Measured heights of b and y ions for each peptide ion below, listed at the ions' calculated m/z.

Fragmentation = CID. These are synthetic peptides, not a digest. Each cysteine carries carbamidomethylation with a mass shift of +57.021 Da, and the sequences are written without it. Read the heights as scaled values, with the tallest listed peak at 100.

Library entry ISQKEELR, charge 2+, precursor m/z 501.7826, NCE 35
BEGIN PEAKS
175.1190 -- 2 [y1]
201.1234 -- 23 [b2]
273.6477 -- 4 [y4++]
293.6634 -- 1 [b5++]
329.1819 -- 21 [b3]
401.7245 -- 68 [y6++]
414.7267 -- 1 [b7++]
417.2456 -- 66 [y3]
445.2405 -- 2 [y7++]
457.2769 -- 2 [b4]
546.2882 -- 12 [y4]
586.3195 -- 4 [b5]
674.3832 -- 100 [y5]
802.4418 -- 97 [y6]
828.4462 -- 2 [b7]
END PEAKS

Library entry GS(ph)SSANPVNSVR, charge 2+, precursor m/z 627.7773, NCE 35
BEGIN PEAKS
274.1874 -- 3 [y2]
312.0591 -- 2 [b3]
336.1954 -- 2 [y6++]
361.2194 -- 13 [y3]
399.0912 -- 32 [b4]
470.1283 -- 5 [b5]
475.2623 -- 21 [y4]
515.7675 -- 7 [y10++]
574.3307 -- 2 [y5]
584.1712 -- 18 [b6]
599.2666 -- 19 [y11++]
671.3835 -- 100 [y6]
780.2924 -- 5 [b8]
785.4265 -- 33 [y7]
856.4636 -- 9 [y8]
894.3353 -- 3 [b9]
943.4955 -- 4 [y9]
981.3673 -- 1 [b10]
1080.4358 -- 4 [b11]
END PEAKS

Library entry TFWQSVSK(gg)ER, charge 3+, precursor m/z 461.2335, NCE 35
BEGIN PEAKS
175.1190 -- 3 [y1]
249.1234 -- 17 [b2]
273.6534 -- 1 [y3++]
304.1616 -- 3 [y2]
317.1694 -- 8 [y4++]
366.7036 -- 4 [y5++]
410.2196 -- 4 [y6++]
435.2027 -- 7 [b3]
474.2489 -- 2 [y7++]
546.2994 -- 3 [y3]
563.2612 -- 1 [b4]
567.2885 -- 100 [y8++]
633.3315 -- 19 [y4]
640.8228 -- 6 [y9++]
650.2933 -- 3 [b5]
732.3999 -- 2 [y5]
819.4319 -- 6 [y6]
END PEAKS

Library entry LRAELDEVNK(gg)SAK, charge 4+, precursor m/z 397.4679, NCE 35
BEGIN PEAKS
135.5999 -- 2 [b2++]
147.1128 -- 6 [y1]
171.1184 -- 2 [b3++]
183.1115 -- 2 [y4+++]
218.1499 -- 7 [y2]
235.6397 -- 12 [b4++]
254.1486 -- 2 [y6+++]
270.1924 -- 12 [b2]
274.1635 -- 4 [y4++]
292.1818 -- 28 [b5++]
297.1628 -- 2 [y7+++]
305.1819 -- 24 [y3]
331.1850 -- 26 [y5++]
335.5051 -- 27 [y8+++]
341.2296 -- 9 [b3]
349.6952 -- 32 [b6++]
373.1998 -- 30 [y9+++]
380.7192 -- 59 [y6++]
414.2165 -- 8 [b7++]
416.2140 -- 2 [y10+++]
428.2299 -- 6 [b10+++]
439.8930 -- 8 [y11+++]
445.2405 -- 33 [y7++]
457.2405 -- 6 [b11+++]
463.7507 -- 8 [b8++]
470.2722 -- 53 [b4]
480.9196 -- 2 [b12+++]
491.9267 -- 31 [y12+++]
502.7540 -- 100 [y8++]
520.7722 -- 4 [b9++]
547.3198 -- 7 [y4]
559.2960 -- 25 [y9++]
583.3562 -- 15 [b5]
641.8411 -- 2 [b10++]
659.3359 -- 2 [y11++]
661.3628 -- 10 [y5]
698.3832 -- 4 [b6]
760.4312 -- 4 [y6]
827.4258 -- 4 [b7]
END PEAKS

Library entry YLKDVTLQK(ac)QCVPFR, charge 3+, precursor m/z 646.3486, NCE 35
BEGIN PEAKS
277.1547 -- 3 [b2]
322.1874 -- 3 [y2]
339.6732 -- 1 [y5++]
403.7025 -- 8 [y6++]
405.2496 -- 2 [b3]
417.2420 -- 1 [b7++]
419.2401 -- 100 [y3]
481.2713 -- 4 [b8++]
488.7553 -- 11 [y7++]
518.3085 -- 20 [y4]
520.2766 -- 3 [b4]
552.7845 -- 26 [y8++]
566.3240 -- 10 [b9++]
609.3266 -- 12 [y9++]
619.3450 -- 28 [b5]
630.3533 -- 22 [b10++]
659.8505 -- 11 [y10++]
678.3392 -- 37 [y5]
709.3846 -- 2 [y11++]
710.3687 -- 25 [b11++]
720.3926 -- 9 [b6]
759.9029 -- 36 [b12++]
766.8981 -- 2 [y12++]
806.3978 -- 23 [y6]
808.4293 -- 1 [b13++]
830.9456 -- 14 [y13++]
833.4767 -- 23 [b7]
881.9634 -- 7 [b14++]
961.5353 -- 14 [b8]
976.5033 -- 15 [y7]
1104.5619 -- 2 [y8]
1131.6409 -- 5 [b9]
END PEAKS

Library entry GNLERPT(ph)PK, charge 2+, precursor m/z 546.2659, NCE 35
BEGIN PEAKS
172.0717 -- 7 [b2]
244.1656 -- 100 [y2]
261.6198 -- 2 [y4++]
285.1557 -- 6 [b3]
285.6534 -- 1 [b5++]
404.1917 -- 4 [y6++]
414.1983 -- 11 [b4]
424.6867 -- 24 [b7++]
425.1796 -- 10 [y3]
460.7337 -- 22 [y7++]
473.2131 -- 3 [b8++]
517.7551 -- 14 [y8++]
522.2324 -- 44 [y4]
570.2994 -- 53 [b5]
667.3522 -- 3 [b6]
678.3334 -- 18 [y5]
807.3760 -- 12 [y6]
848.3662 -- 69 [b7]
920.4601 -- 5 [y7]
945.4189 -- 3 [b8]
END PEAKS

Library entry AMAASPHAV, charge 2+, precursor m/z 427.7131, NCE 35
BEGIN PEAKS
203.0849 -- 46 [b2]
274.1220 -- 24 [b3]
326.1823 -- 11 [y3]
345.1591 -- 18 [b4]
369.1736 -- 2 [b8++]
392.1945 -- 10 [y8++]
432.1911 -- 6 [b5]
510.2671 -- 42 [y5]
581.3042 -- 40 [y6]
652.3413 -- 100 [y7]
END PEAKS

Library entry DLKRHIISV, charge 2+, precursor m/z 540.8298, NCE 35
BEGIN PEAKS
205.1183 -- 6 [y2]
318.2024 -- 3 [y3]
382.2323 -- 11 [b6++]
426.7743 -- 14 [y7++]
431.2864 -- 1 [y4]
438.7743 -- 100 [b7++]
482.2903 -- 31 [b8++]
483.3164 -- 55 [y8++]
513.3143 -- 3 [b4]
568.3453 -- 3 [y5]
650.3733 -- 5 [b5]
724.4464 -- 6 [y6]
763.4573 -- 20 [b6]
852.5414 -- 3 [y7]
876.5414 -- 8 [b7]
END PEAKS

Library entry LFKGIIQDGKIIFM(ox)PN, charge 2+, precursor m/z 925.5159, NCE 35
BEGIN PEAKS
377.1489 -- 6 [y3]
389.2547 -- 1 [b3]
446.2762 -- 3 [b4]
524.2173 -- 5 [y4]
559.3602 -- 14 [b5]
607.3688 -- 2 [b11++]
637.3014 -- 4 [y5]
663.9108 -- 1 [b12++]
672.4443 -- 17 [b6]
737.4450 -- 8 [b13++]
750.3855 -- 4 [y6]
795.4396 -- 19 [y14++]
800.5029 -- 8 [b7]
810.9627 -- 100 [b14++]
859.4891 -- 12 [b15++]
868.9738 -- 6 [y15++]
878.4804 -- 3 [y7]
915.5298 -- 9 [b8]
935.5019 -- 9 [y8]
972.5513 -- 2 [b9]
1050.5288 -- 8 [y9]
1100.6462 -- 9 [b10]
1178.5874 -- 12 [y10]
1213.7303 -- 13 [b11]
1291.6715 -- 17 [y11]
1326.8143 -- 33 [b12]
1404.7555 -- 1 [y12]
1461.7770 -- 9 [y13]
1473.8828 -- 21 [b13]
1620.9182 -- 23 [b14]
END PEAKS